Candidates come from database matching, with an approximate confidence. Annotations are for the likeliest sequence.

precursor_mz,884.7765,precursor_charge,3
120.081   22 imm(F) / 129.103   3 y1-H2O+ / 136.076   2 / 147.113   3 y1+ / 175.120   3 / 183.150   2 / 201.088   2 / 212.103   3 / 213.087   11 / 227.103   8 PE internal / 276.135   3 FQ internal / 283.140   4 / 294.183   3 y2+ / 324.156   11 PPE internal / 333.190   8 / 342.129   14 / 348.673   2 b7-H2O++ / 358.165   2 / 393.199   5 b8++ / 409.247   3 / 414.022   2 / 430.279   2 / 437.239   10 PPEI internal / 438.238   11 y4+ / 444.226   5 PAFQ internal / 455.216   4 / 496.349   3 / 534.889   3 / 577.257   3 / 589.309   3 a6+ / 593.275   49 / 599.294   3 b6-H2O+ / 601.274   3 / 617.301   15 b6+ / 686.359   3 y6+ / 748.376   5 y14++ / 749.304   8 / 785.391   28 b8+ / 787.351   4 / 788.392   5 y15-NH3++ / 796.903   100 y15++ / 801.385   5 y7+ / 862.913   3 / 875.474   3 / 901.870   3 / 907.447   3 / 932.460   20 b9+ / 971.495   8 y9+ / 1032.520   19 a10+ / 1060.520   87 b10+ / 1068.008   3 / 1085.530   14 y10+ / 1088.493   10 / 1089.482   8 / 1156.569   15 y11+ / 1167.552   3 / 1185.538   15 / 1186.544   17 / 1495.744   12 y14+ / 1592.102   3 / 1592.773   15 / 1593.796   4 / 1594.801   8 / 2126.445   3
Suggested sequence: RTSQGSPAFQPPEIANGLDTFSGFK (secure)
PTMs: none
Chemical formula: C118H178N32O38
Backbone bonds with an ion: 13 of 24
Species: Homo sapiens
Precursor neutral mass: 2651.308 Da
Probably mixed in: LGLGIDEDEVAAEEPNAAVPDEIPPLEGDEDASR, 4+, precursor 883.92. Ions: y1+ 175.120, y3+ 333.190, y5+ 577.257, y7+ 749.304, y10+ 1088.493, y11+ 1185.538

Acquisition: The sample originates from Homo sapiens. Fragmentation mode: HCD.